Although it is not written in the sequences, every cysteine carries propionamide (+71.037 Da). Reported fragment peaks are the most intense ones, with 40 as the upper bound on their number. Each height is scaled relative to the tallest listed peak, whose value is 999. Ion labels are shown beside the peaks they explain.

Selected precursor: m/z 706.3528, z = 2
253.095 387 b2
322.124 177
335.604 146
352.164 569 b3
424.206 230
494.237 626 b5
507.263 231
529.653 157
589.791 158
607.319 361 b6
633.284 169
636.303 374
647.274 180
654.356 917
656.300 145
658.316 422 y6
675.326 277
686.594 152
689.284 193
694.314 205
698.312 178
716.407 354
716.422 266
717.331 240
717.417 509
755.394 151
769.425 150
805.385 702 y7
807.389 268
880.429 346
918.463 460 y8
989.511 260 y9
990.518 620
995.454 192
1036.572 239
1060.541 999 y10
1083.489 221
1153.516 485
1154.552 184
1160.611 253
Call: DHVAALFPGDVDR - very high, 99%
Monoisotopic mass: 1410.6892 Da
Intensity explained: 36%
Protein's organism: Homo sapiens
Stretches of unproven order: D1-H2, P8-R13

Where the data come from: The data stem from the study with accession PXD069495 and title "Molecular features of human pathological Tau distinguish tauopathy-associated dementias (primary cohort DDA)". Species sampled: Homo sapiens. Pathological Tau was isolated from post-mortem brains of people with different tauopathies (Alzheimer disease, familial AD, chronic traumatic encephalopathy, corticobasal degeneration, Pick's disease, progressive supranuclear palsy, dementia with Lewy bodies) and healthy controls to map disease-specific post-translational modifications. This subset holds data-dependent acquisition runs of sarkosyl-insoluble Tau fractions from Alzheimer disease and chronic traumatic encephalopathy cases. Sample conditions: material: cerebral cortex; clinical group: chronic traumatic encephalopathy; extract: sarkosyl-insoluble fraction. Cleavage enzyme: trypsin. Tandem mass spectra were obtained on timsTOF Pro.